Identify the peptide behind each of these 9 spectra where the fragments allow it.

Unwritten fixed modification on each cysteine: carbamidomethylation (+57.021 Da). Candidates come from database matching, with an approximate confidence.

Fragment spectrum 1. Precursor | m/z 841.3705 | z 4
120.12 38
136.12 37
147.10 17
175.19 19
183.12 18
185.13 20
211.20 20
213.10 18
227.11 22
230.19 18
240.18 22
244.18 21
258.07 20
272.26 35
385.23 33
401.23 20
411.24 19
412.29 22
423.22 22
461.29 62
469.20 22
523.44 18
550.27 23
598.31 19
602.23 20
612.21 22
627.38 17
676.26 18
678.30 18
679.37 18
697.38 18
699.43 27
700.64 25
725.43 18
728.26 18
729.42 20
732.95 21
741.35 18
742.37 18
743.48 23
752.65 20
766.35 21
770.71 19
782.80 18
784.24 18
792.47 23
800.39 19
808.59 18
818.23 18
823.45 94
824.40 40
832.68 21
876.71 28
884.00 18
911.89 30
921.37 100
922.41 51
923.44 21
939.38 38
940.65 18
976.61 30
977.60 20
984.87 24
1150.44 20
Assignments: -
Top hit: unassigned
Observed mass: 3361.453 Da

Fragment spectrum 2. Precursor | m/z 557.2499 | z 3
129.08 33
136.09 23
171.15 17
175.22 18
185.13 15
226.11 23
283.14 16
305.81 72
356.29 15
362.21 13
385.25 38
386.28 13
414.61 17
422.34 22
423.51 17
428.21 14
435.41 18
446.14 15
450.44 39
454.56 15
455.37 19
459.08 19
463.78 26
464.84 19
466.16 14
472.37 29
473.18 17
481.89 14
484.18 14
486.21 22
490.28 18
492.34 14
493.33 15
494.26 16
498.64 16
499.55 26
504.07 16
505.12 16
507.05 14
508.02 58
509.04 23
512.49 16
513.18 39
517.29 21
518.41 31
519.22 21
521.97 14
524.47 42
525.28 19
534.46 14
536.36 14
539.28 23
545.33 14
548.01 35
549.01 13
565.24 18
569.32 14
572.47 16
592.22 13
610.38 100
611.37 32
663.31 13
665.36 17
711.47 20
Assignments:
175.22: y1
385.25: y3
513.18: y4
610.38: y5
305.81: y5(2+)
711.47: y6
455.37: y8(2+)
481.89: b10-98(2+)
524.47: precursor-98(3+)
386.28: y3 M+1
611.37: y5 M+1
Top hit: SGKS(+79.97)GPS(+79.97)PTTPQPLR, probability 0.35; or S(+79.97)GKSGPS(+79.97)PTTPQPLR, probability 0.30; or S(+79.97)GKS(+79.97)GPSPTTPQPLR, probability 0.20; or SGKSGPS(+79.97)PT(+79.97)TPQPLR, probability 0.05
Protein: Centrosomal protein of 170 kDa protein B (CEP170B, Q9Y4F5); Position in protein: 966-980; Observed mass: 1668.728 Da

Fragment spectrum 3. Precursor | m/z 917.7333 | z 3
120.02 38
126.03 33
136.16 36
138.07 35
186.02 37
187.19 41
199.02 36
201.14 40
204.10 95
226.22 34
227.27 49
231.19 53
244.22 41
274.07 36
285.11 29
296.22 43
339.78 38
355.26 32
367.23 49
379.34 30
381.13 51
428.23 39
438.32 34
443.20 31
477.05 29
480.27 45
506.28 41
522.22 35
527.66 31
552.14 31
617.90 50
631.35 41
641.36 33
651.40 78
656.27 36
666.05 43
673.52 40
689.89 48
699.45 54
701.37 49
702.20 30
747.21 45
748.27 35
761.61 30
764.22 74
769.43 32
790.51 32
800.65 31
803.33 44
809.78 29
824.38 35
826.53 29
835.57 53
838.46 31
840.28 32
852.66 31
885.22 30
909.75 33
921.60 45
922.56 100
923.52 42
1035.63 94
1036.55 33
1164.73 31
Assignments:
522.22: y4
651.40: y5
835.57: y7
922.56: y8
1035.63: y9
1164.73: y10
201.14: b2
641.36: b6-98
769.43: b8-98
826.53: b9-98
809.78: b17-98(2+)
885.22: precursor-98(3+)
120.02: imm. F
923.52: y8 M+1
1036.55: y9 M+1
Top hit: LSLES(+79.97)EGAGEGAAAS(+79.97)PELSALEEAFR, probability 0.95; or LS(+79.97)LESEGAGEGAAAS(+79.97)PELSALEEAFR, probability 0.05
Mods: phosphorylation on S5 and phosphorylation on S15; Mass error: +2.0 ppm; Protein: Tubulin polymerization-promoting protein (TPPP, O94811); Position in protein: 31-56; Observed mass: 2750.178 Da

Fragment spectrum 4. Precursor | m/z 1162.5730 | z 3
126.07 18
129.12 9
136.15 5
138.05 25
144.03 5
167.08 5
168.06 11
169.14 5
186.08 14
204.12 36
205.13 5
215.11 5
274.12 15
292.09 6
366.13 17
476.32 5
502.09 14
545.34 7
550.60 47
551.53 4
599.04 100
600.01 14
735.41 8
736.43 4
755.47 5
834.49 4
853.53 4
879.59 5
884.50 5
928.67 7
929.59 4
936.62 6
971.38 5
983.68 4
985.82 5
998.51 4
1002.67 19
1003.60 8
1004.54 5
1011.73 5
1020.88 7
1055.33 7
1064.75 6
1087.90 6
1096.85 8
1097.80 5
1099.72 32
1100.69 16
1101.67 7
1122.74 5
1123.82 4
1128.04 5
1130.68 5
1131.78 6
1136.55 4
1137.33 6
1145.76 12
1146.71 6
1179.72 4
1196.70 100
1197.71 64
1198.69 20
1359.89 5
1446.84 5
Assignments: -
Top hit: unknown
Observed mass: 3484.697 Da

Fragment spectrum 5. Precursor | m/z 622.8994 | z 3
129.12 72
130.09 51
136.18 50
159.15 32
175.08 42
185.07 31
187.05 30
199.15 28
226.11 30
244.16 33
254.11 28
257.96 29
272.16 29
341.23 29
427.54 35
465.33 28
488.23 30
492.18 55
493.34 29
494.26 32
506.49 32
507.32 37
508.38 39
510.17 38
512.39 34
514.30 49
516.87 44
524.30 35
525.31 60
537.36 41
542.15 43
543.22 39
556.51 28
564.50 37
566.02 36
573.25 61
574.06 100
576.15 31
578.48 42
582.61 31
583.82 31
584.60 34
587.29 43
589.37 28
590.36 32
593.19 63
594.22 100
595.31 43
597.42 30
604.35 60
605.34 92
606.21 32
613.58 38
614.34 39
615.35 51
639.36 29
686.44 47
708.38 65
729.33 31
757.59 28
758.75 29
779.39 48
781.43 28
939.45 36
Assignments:
175.08: y1
492.18: y4
593.19: y5
708.38: y6
779.39: y7
939.45: y8
185.07: b2
272.16: b3
254.11: b3-18
341.23: b4-18
639.36: b12-98(2+)
244.16: a3
590.36: precursor-98(3+)
159.15: imm. W
Top hit: SPSSDS(+79.97)WTCADTSTER, probability 0.30; or SPSS(+79.97)DSWTCADTSTER, probability 0.25; or SPS(+79.97)SDSWTCADTSTER, probability 0.15; or S(+79.97)PSSDSWTCADTSTER, probability 0.15
Protein: ADP-ribosylation factor GTPase-activating protein 1 (ARFGAP1, Q8N6T3); Position in protein: 343-358; Observed mass: 1865.676 Da

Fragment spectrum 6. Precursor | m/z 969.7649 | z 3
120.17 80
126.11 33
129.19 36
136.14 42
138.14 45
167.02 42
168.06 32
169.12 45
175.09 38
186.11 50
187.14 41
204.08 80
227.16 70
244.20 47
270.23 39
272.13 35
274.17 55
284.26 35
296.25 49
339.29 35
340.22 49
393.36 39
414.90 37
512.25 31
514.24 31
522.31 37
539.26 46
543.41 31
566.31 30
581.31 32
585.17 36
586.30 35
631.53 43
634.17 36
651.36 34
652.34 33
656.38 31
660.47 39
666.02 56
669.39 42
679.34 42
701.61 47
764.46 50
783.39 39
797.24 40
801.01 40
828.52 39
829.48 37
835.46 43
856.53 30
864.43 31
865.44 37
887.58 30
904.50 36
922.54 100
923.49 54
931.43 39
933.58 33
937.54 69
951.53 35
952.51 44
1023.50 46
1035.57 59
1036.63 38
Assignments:
175.09: y1
393.36: y3
522.31: y4
651.36: y5
764.46: y6
835.46: y7
922.54: y8
1035.57: y9
270.23: b2
679.34: b5
340.22: b5(2+)
952.51: b8
1023.50: b9
512.25: b9(2+)
669.39: b13(2+)
339.29: b3-98
129.19: a1
937.54: precursor-98(3+)
120.17: imm. F
923.49: y8 M+1
1036.63: y9 M+1
Top hit: RLS(+79.97)LESEGAGEGAAAS(+79.97)PELSALEEAFR, probability 0.95; or RLSLES(+79.97)EGAGEGAAAS(+79.97)PELSALEEAFR, probability 0.05
Mods: phosphorylation on S3 and phosphorylation on S16; Mass error: -0.3 ppm; Protein: Tubulin polymerization-promoting protein (TPPP, O94811); Position in protein: 30-56; Observed mass: 2906.273 Da

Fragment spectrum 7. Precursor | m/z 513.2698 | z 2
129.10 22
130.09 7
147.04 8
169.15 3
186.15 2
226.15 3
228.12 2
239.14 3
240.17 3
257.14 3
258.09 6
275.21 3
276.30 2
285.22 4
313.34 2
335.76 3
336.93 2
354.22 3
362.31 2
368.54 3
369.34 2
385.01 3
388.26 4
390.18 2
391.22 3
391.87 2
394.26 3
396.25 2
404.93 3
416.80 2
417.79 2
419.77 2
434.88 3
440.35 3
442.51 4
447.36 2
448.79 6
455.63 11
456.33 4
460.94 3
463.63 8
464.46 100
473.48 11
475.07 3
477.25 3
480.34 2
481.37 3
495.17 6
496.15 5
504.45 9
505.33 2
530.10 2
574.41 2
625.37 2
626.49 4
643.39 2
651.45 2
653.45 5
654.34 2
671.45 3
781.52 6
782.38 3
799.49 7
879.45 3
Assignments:
147.04: y1
275.21: y2
388.26: y3
574.41: y4
285.22: b2
879.45: b6
643.39: y5-98
354.22: b3-98
653.45: b5-98
781.52: b6-98
129.10: a1 or y1-18
464.46: precursor-98(2+)
504.45: precursor-18(2+)
654.34: b5-98 M+1
782.38: b6-98 M+1
Top hit: RKS(+79.97)WLQK, probability 0.90
Mods: phosphorylation on S3; Mass error: +3.1 ppm; Observed mass: 1024.525 Da

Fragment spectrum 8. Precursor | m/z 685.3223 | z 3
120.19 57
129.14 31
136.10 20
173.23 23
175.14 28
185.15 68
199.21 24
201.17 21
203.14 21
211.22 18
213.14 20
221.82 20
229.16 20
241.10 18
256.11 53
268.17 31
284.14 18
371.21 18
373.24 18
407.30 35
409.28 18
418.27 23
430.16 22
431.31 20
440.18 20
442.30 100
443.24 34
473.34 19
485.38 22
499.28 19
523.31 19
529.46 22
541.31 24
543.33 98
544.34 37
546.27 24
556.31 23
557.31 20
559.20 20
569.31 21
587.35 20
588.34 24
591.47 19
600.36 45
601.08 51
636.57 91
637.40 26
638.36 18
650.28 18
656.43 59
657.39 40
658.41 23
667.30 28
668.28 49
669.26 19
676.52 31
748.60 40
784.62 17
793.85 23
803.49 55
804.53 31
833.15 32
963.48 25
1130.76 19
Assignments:
175.14: y1
173.23: y3(2+)
442.30: y4
221.82: y4(2+)
543.33: y5
656.43: y6
803.49: y7
1130.76: y10
748.60: y13(2+)
203.14: b2
371.21: b4
559.20: b6
600.36: y11-98(2+)
256.11: b3-18
440.18: b5-18
541.31: b6-18
430.16: a5
120.19: imm. F
443.24: y4 M+1
544.34: y5 M+1
804.53: y7 M+1
Top hit: DSAPSTPTS(+79.97)PTEFLTPGLR, probability 0.75; or DSAPSTPTSPT(+79.97)EFLTPGLR, probability 0.15
Protein: Sacsin (SACS, Q9NZJ4); Position in protein: 4256-4274; Observed mass: 2052.945 Da

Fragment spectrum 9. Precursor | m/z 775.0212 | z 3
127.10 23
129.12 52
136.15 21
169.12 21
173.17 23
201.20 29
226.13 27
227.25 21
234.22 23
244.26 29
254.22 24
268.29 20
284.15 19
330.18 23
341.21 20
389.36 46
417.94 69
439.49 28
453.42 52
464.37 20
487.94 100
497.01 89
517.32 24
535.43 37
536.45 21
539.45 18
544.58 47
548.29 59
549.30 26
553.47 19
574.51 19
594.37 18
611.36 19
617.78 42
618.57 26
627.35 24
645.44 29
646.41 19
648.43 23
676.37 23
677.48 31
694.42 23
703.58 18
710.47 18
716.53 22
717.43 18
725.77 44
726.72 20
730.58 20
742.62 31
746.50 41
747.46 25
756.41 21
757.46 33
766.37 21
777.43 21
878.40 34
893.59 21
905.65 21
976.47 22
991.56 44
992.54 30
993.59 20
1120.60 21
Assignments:
234.22: y2
464.37: y4
694.42: y6
976.47: y8
535.43: b4
648.43: b5
777.43: b6
389.36: b6(2+)
417.94: b7(2+)
905.65: b8
453.42: b8(2+)
497.01: b9(2+)
553.47: b10(2+)
617.78: b11(2+)
676.37: y6-18
878.40: y8-98
991.56: y9-98
517.32: b4-18
766.37: b14-98(2+)
129.12: a1 or y1-18
742.62: precursor-98(3+)
Top hit: RQLHLEGASLELS(+79.97)DDDTESK, probability 0.80; or RQLHLEGASLELSDDDT(+79.97)ESK, probability 0.15
Protein: Myosin-10 (MYH10, P35580); Position in protein: 1944-1963; Observed mass: 2322.042 Da

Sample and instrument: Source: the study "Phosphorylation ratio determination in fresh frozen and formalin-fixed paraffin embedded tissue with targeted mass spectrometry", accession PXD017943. Sample species: Homo sapiens. Mass spectrometer used: Orbitrap Fusion Lumos. Fragment tolerance: 0.5 m/z.